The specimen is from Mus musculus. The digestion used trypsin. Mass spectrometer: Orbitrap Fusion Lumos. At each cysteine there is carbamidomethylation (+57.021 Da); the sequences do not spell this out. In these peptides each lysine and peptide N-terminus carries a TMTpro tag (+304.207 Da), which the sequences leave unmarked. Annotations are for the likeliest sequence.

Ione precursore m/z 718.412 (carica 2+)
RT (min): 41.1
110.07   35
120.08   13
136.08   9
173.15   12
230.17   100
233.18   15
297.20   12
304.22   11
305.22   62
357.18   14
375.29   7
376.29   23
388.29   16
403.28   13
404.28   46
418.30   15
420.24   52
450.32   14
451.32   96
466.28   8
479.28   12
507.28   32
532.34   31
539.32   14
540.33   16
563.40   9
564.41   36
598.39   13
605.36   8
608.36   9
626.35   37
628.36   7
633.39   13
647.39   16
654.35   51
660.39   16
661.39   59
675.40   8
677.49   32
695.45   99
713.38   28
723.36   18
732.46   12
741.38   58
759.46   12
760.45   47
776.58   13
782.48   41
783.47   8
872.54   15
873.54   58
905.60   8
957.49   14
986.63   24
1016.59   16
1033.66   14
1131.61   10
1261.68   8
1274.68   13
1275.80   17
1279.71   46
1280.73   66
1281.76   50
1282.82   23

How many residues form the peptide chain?
7 amino acid residues.

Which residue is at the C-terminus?
Lysine (K).

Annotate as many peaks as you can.
y1 +K 451.32
y2 +F 598.39
y3 +P 695.45
y4 +S 782.48
b1 +D 420.24
b2 +S 507.28
b3 +F 654.35
b4 +S 741.38
b4-H2O 723.36
a2 479.28
a3 626.35
a4 713.38
immonium F 120.08
tag ion 305.22

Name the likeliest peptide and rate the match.
DSFSPFK
Conf.: very high
Other candidates: none close

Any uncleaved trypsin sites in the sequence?
It has none.

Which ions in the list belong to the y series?
y1, y2, y3 and y4.